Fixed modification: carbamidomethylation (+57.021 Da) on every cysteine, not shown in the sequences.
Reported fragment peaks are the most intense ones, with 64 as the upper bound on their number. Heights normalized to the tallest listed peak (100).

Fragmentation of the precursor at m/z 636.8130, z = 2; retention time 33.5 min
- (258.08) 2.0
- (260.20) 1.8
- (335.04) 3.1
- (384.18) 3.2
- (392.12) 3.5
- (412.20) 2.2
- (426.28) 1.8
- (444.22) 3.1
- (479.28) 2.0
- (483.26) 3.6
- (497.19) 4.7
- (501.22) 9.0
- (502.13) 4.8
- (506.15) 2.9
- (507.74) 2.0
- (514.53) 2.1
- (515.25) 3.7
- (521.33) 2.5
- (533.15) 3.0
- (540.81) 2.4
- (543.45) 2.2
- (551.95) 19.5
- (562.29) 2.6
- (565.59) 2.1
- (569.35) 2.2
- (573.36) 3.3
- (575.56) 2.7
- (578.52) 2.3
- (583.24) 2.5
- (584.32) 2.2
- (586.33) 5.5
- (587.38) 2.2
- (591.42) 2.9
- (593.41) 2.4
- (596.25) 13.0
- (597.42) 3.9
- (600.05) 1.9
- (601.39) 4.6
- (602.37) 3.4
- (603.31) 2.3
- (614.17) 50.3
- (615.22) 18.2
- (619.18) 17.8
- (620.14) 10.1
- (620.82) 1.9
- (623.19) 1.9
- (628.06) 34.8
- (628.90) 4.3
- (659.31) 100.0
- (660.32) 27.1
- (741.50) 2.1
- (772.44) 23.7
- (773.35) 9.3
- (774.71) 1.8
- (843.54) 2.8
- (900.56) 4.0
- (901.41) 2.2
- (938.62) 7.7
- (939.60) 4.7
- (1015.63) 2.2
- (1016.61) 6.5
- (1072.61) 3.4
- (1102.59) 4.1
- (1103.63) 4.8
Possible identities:
#1 AVSDGALPSNEGR	0.99
Modified residues: none; Formula: C51H85N17O21; Monoisotopic mass: 1271.6106 Da; Precursor error: +0.7 ppm; Explained intensity: 70%; Backbone bonds with an ion: 8 of 12; Source protein: Alanine--tRNA ligase (alaS, O34526); Neutral mass: 1271.611 Da; Cleavage: one end was not made by the enzyme
Fragment annotation:
- (258.08) 2.0 (none)
- (260.20) 1.8 (none)
- (335.04) 3.1 (none)
- (384.18) 3.2 (none)
- (392.12) 3.5 (none)
- (412.20) 2.2 (b5-18)
- (426.28) 1.8 (none)
- (444.22) 3.1 (none)
- (479.28) 2.0 (none)
- (483.26) 3.6 (b6-18)
- (497.19) 4.7 (none)
- (501.22) 9.0 (b6)
- (502.13) 4.8 (none)
- (506.15) 2.9 (none)
- (507.74) 2.0 (none)
- (514.53) 2.1 (none)
- (515.25) 3.7 (none)
- (521.33) 2.5 (none)
- (533.15) 3.0 (none)
- (540.81) 2.4 (none)
- (543.45) 2.2 (none)
- (551.95) 19.5 (y11^2+)
- (562.29) 2.6 (y5)
- (565.59) 2.1 (none)
- (569.35) 2.2 (none)
- (573.36) 3.3 (none)
- (575.56) 2.7 (none)
- (578.52) 2.3 (none)
- (583.24) 2.5 (none)
- (584.32) 2.2 (none)
- (586.33) 5.5 (a7)
- (587.38) 2.2 (none)
- (591.42) 2.9 (none)
- (593.41) 2.4 (none)
- (596.25) 13.0 (b7-18)
- (597.42) 3.9 (b7-18 iso1)
- (600.05) 1.9 (none)
- (601.39) 4.6 (y12^2+)
- (602.37) 3.4 (none)
- (603.31) 2.3 (none)
- (614.17) 50.3 (b7)
- (615.22) 18.2 (b7 iso1)
- (619.18) 17.8 (none)
- (620.14) 10.1 (none)
- (620.82) 1.9 (none)
- (623.19) 1.9 (none)
- (628.06) 34.8 (precursor-18^2+)
- (628.90) 4.3 (none)
- (659.31) 100.0 (y6)
- (660.32) 27.1 (y6 iso1)
- (741.50) 2.1 (none)
- (772.44) 23.7 (y7)
- (773.35) 9.3 (y7 iso1)
- (774.71) 1.8 (none)
- (843.54) 2.8 (y8)
- (900.56) 4.0 (y9)
- (901.41) 2.2 (y9 iso1)
- (938.62) 7.7 (none)
- (939.60) 4.7 (none)
- (1015.63) 2.2 (y10)
- (1016.61) 6.5 (none)
- (1072.61) 3.4 (none)
- (1102.59) 4.1 (y11)
- (1103.63) 4.8 (none)

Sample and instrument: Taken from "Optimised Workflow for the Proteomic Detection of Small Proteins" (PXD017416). Organism: Bacillus subtilis subsp. subtilis str. 168. Recorded for this sample: strain: 168 trp+; material: cells; extract: trypsin digest; method: LTQ Orbitrap Elite, CID. Digestion of the proteins employed trypsin. Peptide fragmentation: CID. The fragment scans are low resolution (about ±0.5 m/z).